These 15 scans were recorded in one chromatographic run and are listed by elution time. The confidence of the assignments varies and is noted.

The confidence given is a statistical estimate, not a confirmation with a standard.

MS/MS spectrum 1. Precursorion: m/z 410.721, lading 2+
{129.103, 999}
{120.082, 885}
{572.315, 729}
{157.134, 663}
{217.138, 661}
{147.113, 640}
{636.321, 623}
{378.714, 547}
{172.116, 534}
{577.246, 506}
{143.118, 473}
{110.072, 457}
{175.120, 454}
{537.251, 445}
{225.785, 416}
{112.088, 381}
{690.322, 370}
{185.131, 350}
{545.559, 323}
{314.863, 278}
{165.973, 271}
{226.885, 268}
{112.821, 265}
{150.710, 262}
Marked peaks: no assignments
Proposed peptides: unidentified

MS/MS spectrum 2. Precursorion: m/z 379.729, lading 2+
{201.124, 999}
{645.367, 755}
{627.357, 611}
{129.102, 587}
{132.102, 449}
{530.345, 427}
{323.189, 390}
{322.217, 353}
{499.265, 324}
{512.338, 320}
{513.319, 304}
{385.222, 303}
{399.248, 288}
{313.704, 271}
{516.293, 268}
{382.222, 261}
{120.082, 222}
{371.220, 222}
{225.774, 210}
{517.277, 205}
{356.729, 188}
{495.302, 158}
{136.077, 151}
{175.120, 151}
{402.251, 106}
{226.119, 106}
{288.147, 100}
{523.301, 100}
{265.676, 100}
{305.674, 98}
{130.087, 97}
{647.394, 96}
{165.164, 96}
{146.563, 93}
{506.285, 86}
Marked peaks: no assignments
Proposed peptides: no confident match

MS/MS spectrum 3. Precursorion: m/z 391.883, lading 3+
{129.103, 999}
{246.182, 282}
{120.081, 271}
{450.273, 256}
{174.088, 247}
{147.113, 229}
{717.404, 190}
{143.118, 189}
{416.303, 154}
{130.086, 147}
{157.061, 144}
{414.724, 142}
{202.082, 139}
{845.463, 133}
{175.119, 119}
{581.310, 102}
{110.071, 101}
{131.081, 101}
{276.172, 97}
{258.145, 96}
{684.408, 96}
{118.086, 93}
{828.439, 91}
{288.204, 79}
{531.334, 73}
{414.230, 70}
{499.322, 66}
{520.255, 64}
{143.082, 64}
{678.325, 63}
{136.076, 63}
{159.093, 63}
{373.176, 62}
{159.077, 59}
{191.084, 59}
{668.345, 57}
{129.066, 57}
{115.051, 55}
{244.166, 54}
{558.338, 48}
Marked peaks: 147.11 y1, 416.30 y3, 531.33 y4, 717.40 y5, 845.46 y6, 159.08 b2, 129.10 y1-18, 130.09 y1-17, 828.44 y6-17, 414.23 y6-18^2, 414.72 y6-17^2, 131.08 a2, 258.15 internal-SGI, 159.09 immonium W
Proposed peptides: {"ASGIQWDLRK": "60%", "ASGLQWDLRK": "35%"}

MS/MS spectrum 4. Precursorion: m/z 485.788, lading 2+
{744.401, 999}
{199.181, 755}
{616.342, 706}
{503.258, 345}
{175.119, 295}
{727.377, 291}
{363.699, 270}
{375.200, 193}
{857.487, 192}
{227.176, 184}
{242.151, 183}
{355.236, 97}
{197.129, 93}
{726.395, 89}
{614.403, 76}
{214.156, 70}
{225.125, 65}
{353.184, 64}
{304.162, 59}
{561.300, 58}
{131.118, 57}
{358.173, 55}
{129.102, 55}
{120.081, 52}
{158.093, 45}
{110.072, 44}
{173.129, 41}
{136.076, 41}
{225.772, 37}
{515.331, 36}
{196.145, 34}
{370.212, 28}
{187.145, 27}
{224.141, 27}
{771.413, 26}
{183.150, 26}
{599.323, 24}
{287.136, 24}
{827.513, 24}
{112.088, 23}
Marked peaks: 175.12 y1, 304.16 y2, 375.20 y3, 503.26 y4, 616.34 y5, 744.40 y6, 857.49 y7, 227.18 b2, 355.24 b3, 158.09 y1-17, 287.14 y2-17, 358.17 y3-17, 726.40 y6-18, 727.38 y6-17, 363.70 y6-18^2, 199.18 a2, 214.16 internal-LQ-28, 242.15 internal-LQ, 370.21 internal-QLQ, 112.09 immonium R-17
Proposed peptides: {"LLQLQAER": "99%"}
Mods: none

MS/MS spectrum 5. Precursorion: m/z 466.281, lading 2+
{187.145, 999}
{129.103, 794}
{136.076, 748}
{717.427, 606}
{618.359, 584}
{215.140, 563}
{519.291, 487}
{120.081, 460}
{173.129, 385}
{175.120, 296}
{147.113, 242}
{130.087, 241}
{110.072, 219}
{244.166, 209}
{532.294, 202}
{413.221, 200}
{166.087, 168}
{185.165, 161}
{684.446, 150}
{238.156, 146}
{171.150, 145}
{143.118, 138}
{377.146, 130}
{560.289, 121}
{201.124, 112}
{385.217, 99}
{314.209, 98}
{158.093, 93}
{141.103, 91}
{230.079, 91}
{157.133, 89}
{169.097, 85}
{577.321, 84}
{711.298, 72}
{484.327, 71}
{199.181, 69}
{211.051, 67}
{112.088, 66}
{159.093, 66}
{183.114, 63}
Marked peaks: 175.12 y1, 519.29 y5, 618.36 y6, 717.43 y7, 215.14 b2, 314.21 b3, 158.09 y1-17, 187.15 a2, 112.09 immonium R-17
Proposed peptides: {"TLVVGLSSR": "75%"}

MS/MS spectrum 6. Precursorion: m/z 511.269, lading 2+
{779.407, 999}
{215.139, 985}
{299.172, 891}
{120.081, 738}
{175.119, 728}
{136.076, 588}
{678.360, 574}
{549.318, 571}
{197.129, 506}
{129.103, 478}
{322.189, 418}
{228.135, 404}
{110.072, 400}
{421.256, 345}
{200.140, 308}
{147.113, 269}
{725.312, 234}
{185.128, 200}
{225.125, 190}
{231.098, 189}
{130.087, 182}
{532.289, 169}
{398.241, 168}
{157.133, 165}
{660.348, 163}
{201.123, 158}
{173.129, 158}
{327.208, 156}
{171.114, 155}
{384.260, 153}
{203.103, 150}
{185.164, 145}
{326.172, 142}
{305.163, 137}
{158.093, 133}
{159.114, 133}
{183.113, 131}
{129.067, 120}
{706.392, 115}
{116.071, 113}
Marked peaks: 175.12 y1, 322.19 y2, 421.26 y3, 549.32 y4, 678.36 y5, 779.41 y6, 158.09 y1-17, 305.16 y2-17, 532.29 y4-17, 660.35 y5-18, 225.13 b2-18, 326.17 b3-18, 215.14 a2, 200.14 internal-QV-28, 203.10 internal-TE-28, 228.14 internal-QV, 231.10 internal-TE, 120.08 immonium F
Proposed peptides: {"ELTEQVFR": "98%"}
Mods: none

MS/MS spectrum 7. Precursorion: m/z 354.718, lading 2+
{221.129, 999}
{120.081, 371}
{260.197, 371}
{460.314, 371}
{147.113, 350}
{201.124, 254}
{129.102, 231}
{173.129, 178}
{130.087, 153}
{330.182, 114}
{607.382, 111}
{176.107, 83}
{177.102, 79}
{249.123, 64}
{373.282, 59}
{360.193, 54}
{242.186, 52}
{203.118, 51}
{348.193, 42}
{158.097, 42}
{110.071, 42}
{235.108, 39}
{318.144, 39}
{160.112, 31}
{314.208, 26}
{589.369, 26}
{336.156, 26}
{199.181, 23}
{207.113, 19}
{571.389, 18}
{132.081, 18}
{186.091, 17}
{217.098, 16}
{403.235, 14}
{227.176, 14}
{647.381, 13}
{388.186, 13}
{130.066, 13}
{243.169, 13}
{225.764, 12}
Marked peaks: no assignments
Proposed peptides: no confident match

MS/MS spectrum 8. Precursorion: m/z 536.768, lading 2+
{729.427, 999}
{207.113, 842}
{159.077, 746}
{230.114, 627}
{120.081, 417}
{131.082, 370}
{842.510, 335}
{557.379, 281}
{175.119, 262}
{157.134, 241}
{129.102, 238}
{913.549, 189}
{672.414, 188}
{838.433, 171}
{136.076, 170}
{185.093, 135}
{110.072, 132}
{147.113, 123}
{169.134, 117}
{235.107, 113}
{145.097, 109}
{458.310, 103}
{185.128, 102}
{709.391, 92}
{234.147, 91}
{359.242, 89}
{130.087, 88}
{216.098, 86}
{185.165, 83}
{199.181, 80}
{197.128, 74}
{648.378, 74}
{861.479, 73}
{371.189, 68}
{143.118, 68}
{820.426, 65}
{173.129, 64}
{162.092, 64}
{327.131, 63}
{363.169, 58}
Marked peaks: 147.11 y1, 234.15 y2, 709.39 y6, 838.43 y7, 235.11 b2, 129.10 y1-18, 130.09 y1-17, 820.43 y7-18, 207.11 a2, 363.17 internal-TNF, 120.08 immonium F
Proposed peptides: {"SFETNFLSK": "80%"}

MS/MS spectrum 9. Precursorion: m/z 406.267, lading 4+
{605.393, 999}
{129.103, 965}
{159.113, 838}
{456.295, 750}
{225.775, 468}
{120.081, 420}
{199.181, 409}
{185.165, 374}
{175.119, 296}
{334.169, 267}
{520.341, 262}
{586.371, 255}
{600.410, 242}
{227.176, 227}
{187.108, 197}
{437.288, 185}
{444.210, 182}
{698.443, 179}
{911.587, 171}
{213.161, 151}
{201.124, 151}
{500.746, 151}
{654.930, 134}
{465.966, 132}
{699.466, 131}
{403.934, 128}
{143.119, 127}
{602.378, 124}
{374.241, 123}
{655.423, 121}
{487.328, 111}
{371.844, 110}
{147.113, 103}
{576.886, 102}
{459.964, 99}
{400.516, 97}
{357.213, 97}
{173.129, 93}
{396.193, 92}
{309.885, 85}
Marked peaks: 175.12 y1, 602.38 y5, 911.59 y8, 456.30 y8^2, 520.34 y9^2, 576.89 y10^2, 605.39 y11^2, 403.93 y11^3, 654.93 y12^2, 698.44 y13^2, 465.97 y13^3, 227.18 b2, 199.18 a2, 357.21 internal-LSVG
Proposed peptides: {"LLSVGIKPVILTGRR": "98%"}
Mods: none

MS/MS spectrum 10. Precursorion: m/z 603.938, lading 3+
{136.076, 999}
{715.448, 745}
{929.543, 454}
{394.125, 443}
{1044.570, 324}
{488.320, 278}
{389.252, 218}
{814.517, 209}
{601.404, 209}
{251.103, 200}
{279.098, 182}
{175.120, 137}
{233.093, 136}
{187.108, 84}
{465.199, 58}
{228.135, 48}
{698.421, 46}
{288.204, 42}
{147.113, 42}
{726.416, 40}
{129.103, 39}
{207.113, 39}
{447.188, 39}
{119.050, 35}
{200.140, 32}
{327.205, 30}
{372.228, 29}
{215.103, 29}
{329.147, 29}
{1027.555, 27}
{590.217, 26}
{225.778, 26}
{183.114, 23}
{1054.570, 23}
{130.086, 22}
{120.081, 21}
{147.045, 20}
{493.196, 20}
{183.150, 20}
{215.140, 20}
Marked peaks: no assignments
Proposed peptides: not identified
Several fragments fit a peptide of similar m/z: YDDVNLVTIR/2 at m/z 604.32, with 175.12 y1, 279.10 b2, 288.20 y2, 389.25 y3, 394.13 b3, 488.32 y4, 493.20 b4, 601.40 y5, 715.45 y6, 814.52 y7, 929.54 y8, 1044.57 y9

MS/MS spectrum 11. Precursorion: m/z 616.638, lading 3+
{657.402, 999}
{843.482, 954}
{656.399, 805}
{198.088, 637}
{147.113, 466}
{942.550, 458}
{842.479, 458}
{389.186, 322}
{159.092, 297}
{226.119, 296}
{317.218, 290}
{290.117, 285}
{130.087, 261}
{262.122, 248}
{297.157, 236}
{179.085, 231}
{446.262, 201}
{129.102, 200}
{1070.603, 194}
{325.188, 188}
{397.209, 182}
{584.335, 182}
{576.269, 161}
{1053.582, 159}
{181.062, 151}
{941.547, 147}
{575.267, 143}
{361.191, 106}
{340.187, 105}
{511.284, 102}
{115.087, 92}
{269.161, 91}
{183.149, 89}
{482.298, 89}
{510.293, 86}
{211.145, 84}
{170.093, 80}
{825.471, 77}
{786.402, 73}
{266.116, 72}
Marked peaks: no assignments
Proposed peptides: no confident match

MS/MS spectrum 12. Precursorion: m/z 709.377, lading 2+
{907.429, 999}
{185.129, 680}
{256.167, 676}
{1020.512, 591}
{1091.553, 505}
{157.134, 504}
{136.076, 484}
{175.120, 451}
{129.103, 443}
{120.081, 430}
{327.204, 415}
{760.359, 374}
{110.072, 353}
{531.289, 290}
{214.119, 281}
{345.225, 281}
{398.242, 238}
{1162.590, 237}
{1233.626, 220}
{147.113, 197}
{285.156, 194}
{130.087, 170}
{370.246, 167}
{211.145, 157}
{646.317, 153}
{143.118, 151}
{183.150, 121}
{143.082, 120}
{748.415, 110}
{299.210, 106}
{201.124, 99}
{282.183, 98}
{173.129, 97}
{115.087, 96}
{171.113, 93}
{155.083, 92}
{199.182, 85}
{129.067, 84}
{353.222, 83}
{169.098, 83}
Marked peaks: 175.12 y1, 1020.51 y9, 1091.55 y10, 1162.59 y11, 1233.63 y12, 185.13 b2, 256.17 b3, 327.20 b4, 398.24 b5, 157.13 a2, 299.21 a4, 370.25 a5, 115.09 internal-AA-28, 143.08 internal-AA, 169.10 internal-AP, 214.12 internal-AAA, 285.16 internal-AAAA, 136.08 immonium Y
Proposed peptides: {"LAAAAPKAEDAYAR": "85%"}
Mods: none

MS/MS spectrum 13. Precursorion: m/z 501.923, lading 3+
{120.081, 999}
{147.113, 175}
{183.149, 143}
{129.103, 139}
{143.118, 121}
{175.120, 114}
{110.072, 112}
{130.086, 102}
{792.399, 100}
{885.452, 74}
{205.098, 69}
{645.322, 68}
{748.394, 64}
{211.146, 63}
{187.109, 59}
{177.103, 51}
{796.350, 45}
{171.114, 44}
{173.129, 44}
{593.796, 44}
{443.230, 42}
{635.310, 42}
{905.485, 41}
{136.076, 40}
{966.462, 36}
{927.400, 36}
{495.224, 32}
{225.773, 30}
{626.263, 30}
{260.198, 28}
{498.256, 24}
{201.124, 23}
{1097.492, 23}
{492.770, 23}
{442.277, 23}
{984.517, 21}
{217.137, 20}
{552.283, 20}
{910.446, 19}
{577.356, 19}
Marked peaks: 147.11 y1, 260.20 y2, 635.31 y5, 748.39 y6, 885.45 y7, 443.23 y7^2, 984.52 y8, 492.77 y8^2, 593.80 y10^2, 205.10 b2, 129.10 y1-18, 130.09 y1-17, 177.10 a2, 143.12 internal-GL-28, 171.11 internal-GL, 173.13 internal-LS-28, 201.12 internal-LS, 495.22 internal-HLED, 110.07 immonium H, 120.08 immonium F
Proposed peptides: {"FGLSDVHLEDMIK": "99%"}
Mods: none

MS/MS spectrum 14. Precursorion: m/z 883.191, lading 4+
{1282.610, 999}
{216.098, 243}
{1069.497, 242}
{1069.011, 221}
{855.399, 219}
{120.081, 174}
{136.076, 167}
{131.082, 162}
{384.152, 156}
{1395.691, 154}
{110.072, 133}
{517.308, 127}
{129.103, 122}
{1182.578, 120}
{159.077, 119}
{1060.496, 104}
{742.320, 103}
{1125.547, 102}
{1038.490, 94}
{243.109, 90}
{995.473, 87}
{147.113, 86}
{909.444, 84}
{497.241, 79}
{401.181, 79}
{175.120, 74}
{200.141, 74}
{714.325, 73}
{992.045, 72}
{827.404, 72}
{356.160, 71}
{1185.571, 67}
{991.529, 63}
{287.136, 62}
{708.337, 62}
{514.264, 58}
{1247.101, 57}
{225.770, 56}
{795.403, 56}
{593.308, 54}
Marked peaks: no assignments
Proposed peptides: no reliable match

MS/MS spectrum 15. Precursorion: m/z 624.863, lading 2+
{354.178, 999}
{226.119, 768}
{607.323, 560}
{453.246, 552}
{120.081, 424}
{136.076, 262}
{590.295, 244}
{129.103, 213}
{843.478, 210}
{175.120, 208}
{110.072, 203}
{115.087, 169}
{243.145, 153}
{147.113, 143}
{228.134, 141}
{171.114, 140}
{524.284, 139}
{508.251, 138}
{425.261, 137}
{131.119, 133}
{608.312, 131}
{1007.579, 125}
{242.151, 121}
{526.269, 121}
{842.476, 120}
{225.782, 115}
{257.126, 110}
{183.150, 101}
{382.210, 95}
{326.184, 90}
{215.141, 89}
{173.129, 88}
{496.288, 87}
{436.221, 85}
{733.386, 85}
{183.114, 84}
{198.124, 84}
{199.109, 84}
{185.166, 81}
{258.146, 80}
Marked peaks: no assignments
Proposed peptides: unassigned

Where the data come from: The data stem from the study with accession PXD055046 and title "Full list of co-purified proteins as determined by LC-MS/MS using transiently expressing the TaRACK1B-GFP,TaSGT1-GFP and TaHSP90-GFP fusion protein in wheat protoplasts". Sample from Triticum aestivum. The sample: material: protoplasts; genotype: transient expression of TaSGT1-GFP; treatment: bait TaSGT1-GFP; time: 16 h after transfection; extract: immunoprecipitation eluate. Protease used: trypsin. Peptide fragmentation: HCD.